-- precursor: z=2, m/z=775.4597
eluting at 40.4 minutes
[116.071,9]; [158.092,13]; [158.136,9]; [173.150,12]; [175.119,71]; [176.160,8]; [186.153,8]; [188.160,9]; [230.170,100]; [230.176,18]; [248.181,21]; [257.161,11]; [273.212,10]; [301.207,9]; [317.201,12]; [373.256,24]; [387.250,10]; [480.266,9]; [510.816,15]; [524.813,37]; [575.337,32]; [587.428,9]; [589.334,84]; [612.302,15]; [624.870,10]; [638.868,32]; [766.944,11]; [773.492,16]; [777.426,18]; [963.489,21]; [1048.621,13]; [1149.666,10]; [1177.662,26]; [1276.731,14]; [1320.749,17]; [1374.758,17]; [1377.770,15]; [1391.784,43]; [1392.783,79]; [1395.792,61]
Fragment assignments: y1 at 175.12, y3 at 373.26, y6 at 777.43, y8 at 963.49, b1 at 587.43, b3 at 773.49, b5 at 1048.62, b5^2+ at 524.81, b6 at 1177.66, b6^2+ at 589.33, b7 at 1276.73, b7^2+ at 638.87, y1-NH3 at 158.09, y2-NH3 at 257.16, a6 at 1149.67, prec-NH3^2+ at 766.94, cleaved tag at 230.17
Assignment: [TMT6plex]-K[TMT6plex]GEFQEVVR (confidence 0.99)
Mods: a TMT 6/10/11-plex tag on the N-terminus and a TMT 6/10/11-plex tag on K1
Error: +1.2 ppm
Share of listed intensity explained: 53%
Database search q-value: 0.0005
Protein: Transducin beta-like protein 2 (TBL2, Q9Y4P3)
Location: 263-271
Protein's organism: Homo sapiens
Observed mass: 1548.905 Da
Order taken from the database: G2-E3, F4-Q5

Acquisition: Origin (species): Homo sapiens. Conditions of this sample: run type: fraction series; material: cells; fraction: 5. Protease for the digest: trypsin. Fragmentation by HCD; spectra measured on Q Exactive HF.